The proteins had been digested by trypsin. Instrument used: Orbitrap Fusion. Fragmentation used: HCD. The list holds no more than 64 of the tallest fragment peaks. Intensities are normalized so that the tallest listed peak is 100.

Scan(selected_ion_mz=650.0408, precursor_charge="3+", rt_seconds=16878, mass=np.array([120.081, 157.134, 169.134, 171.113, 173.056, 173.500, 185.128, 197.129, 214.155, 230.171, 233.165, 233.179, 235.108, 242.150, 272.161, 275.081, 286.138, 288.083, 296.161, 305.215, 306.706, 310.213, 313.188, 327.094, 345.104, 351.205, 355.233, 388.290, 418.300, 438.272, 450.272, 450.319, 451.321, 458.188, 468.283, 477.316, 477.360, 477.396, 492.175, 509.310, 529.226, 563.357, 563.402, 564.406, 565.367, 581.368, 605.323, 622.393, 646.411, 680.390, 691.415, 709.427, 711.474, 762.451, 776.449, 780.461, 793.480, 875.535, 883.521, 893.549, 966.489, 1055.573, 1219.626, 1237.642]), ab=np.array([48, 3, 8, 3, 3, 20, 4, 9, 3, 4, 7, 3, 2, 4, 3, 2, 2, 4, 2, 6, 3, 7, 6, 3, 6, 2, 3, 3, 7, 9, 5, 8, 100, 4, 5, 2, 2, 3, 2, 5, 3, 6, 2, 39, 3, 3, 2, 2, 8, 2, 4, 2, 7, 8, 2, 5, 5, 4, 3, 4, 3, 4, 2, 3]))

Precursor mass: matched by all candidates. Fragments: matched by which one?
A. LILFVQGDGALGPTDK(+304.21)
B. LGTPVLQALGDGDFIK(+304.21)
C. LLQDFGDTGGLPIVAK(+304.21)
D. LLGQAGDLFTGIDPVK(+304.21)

B.

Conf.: near certain
Peak identities: {"y1": 451.321, "y2": 564.406, "y3": 711.474, "y5": 883.521, "y7": 1055.573, "b2": 171.113, "b3": 272.161, "b5": 468.283, "b6": 581.368, "b7": 709.427, "b8": 780.461, "b9": 893.549, "b13": 1237.642, "b4-H2O": 351.205, "b5-H2O": 450.272, "b6-H2O": 563.357, "b7-H2O": 691.415, "b8-H2O": 762.451, "b9-H2O": 875.535, "b13-H2O": 1219.626, "int. AL-CO": 157.134, "int. PV-CO": 169.134, "int. GD": 173.056, "int. AL": 185.128, "int. PV": 197.129, "int. LQ-CO": 214.155, "int. LQ": 242.150, "int. LGD": 286.138, "int. DGD": 288.083, "int. PVL": 310.213, "int. LQA": 313.188, "int. GDGD": 345.104, "int. PVLQ": 438.272, "int. PVLQA": 509.310, "int. PVLQAL": 622.393, "imm F": 120.081, "intact tag": 305.215}